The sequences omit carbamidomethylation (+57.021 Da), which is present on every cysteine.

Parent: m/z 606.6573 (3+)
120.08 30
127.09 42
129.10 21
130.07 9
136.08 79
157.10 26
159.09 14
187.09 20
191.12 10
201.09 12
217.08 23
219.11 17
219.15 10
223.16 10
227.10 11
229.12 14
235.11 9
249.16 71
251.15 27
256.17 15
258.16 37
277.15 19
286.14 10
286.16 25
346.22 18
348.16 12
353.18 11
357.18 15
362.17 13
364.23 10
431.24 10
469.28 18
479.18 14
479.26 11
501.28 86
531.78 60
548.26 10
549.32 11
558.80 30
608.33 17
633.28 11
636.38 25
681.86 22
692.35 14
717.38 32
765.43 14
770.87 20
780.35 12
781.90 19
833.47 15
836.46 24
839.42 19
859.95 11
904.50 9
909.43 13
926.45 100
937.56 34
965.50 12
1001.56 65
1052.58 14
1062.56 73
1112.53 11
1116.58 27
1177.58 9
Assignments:
| m/z | ion |
|---|---|
| 120.08 | imm F |
| 129.10 | a2 |
| 157.10 | b2 |
| 256.17 | b3 |
| 286.14 | internal GVE |
| 348.16 | internal EAF |
| 357.18 | internal GVEA |
| 362.17 | internal FVD |
| 469.28 | y9-CH4SO²⁺ |
| 501.28 | y9²⁺ |
| 549.32 | y4 |
| 558.80 | y10²⁺ |
| 608.33 | y11²⁺ |
| 681.86 | y12²⁺ |
| 717.38 | y13²⁺ |
| 781.90 | y14²⁺ |
| 833.47 | y7 |
| 859.95 | y16²⁺ |
| 904.50 | y8 |
| 937.56 | y9-CH4SO |
| 1001.56 | y9 |
| 1052.58 | y10-CH4SO |
| 1116.58 | y10 |
First choice: VGVEAFVDPAGNIVM(ox)RK
How sure: likely, 70%
Also possible: VGVEAFVDPAGNVIM(ox)RK, long shot, 30%

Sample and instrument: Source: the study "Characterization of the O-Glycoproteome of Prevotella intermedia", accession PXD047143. The sample was obtained from Prevotella intermedia ATCC 25611 = DSM 20706. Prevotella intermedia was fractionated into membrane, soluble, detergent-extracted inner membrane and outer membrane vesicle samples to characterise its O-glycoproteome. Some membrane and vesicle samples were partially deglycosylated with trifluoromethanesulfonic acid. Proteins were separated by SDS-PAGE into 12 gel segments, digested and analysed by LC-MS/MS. The sample: strain: ATCC 25611. Protease used: trypsin. MS used: Orbitrap Fusion Lumos.